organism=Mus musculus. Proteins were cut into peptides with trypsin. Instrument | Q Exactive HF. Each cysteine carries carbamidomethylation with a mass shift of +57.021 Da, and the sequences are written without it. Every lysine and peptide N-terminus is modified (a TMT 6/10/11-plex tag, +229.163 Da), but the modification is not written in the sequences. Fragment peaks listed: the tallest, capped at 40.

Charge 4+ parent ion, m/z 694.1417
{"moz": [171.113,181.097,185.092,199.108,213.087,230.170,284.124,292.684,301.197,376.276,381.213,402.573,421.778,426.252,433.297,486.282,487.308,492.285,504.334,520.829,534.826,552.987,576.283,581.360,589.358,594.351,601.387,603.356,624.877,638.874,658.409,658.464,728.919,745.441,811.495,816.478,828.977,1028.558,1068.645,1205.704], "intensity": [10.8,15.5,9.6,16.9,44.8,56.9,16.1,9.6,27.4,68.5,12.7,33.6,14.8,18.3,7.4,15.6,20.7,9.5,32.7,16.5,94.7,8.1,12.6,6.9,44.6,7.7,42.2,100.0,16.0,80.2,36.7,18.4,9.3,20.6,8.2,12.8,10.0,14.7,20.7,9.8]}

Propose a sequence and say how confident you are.
#1 AKPSPEHAPTISAPDASGPQK (confidence 0.99)

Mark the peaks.
* 603.356 = b7 2+
* 534.826 = b6 2+
* 638.874 = b8 2+
* 376.276 = y1
* 230.170 = cleaved tag
* 213.087 = int PD
* 601.387 = y3
* 658.409 = y4
* 402.573 = b7 3+
* 504.334 = y2
* 301.197 = y3 2+
* 1068.645 = b6
* 487.308 = y2-NH3
* 745.441 = y5
* 658.464 = b2
* 426.252 = b8 3+
* 199.108 = int PT
* 284.124 = int APD
* 181.097 = int PT-H2O
* 421.778 = b4 2+
* 1028.558 = y8
* 816.478 = y6
* 171.113 = int PT-CO
* 828.977 = b12-H2O 2+
* 1205.704 = b7
* 292.684 = y3-NH3 2+
* 185.092 = int PS
* 492.285 = b10 3+
* 728.919 = b10-H2O 2+
* 594.351 = b7-H2O 2+

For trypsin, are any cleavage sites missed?
Missed cleavages: none.

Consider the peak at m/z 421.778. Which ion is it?
m/z 421.778 is b4 2+: the first 4 residues (AKPS), charge 2+.

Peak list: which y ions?
y1, y2, y3, y4, y5, y6 and y8.